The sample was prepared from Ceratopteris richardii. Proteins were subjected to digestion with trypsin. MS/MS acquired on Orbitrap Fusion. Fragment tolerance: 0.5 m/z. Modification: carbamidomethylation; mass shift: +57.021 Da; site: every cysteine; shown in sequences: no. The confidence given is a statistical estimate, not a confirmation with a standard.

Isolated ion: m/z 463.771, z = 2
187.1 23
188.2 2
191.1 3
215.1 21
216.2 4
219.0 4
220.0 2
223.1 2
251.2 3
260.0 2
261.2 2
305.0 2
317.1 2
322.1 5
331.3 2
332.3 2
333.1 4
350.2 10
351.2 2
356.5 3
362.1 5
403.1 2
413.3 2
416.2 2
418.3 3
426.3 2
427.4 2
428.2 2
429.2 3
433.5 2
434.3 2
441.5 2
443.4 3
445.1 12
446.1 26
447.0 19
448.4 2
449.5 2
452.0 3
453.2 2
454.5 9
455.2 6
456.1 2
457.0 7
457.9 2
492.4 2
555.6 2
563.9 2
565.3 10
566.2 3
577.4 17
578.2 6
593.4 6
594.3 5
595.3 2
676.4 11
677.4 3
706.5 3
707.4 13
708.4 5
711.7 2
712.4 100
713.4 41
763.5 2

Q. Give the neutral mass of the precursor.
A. Applying (m/z − 1.00728) × 2 yields 925.527 Da.

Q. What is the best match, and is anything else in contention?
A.
1. TLFFLTGK (0.99)

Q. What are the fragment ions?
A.
187.1: a2
215.1: b2
362.1: b3
418.3: y4
565.3: y5
566.2: y5 13C
712.4: y6
713.4: y6 13C

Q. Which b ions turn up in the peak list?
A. b2 and b3.